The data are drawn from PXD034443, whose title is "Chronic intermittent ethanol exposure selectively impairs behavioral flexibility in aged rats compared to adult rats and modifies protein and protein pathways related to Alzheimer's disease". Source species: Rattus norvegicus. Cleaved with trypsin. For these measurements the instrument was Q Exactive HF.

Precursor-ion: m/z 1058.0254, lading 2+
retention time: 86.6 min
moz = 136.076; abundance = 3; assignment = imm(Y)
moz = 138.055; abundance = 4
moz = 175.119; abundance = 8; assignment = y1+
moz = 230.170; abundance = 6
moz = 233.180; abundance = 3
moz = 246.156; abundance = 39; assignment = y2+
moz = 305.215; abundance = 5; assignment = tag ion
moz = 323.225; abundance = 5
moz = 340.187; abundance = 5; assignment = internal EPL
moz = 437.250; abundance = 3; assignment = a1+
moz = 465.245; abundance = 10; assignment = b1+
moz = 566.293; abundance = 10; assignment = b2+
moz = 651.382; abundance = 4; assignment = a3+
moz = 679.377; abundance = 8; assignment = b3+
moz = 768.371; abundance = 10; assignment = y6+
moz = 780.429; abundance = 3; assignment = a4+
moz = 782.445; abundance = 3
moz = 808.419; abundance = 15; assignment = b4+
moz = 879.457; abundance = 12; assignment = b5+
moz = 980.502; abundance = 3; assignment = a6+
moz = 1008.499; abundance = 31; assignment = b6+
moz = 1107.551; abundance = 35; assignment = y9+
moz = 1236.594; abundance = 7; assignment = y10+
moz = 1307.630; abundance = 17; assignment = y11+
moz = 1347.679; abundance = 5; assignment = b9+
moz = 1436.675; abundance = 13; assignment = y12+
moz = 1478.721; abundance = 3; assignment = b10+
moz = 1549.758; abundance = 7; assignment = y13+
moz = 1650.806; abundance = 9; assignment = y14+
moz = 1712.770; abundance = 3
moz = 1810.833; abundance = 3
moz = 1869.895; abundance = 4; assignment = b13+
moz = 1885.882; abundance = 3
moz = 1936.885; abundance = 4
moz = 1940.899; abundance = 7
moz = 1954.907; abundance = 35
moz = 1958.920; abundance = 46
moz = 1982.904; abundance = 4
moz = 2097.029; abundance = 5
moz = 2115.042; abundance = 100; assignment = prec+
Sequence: (tmtpro)-C(cam)TIEAEPLEMIYDAR
Chance of being right: 99%
Calculated mass: 2114.0349 Da
Precursor error: +0.7 ppm
Explained intensity: 74%
Cleavages seen: 10 of 14
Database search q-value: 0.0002
Stretches of unproven order: P7-E9, I11-D13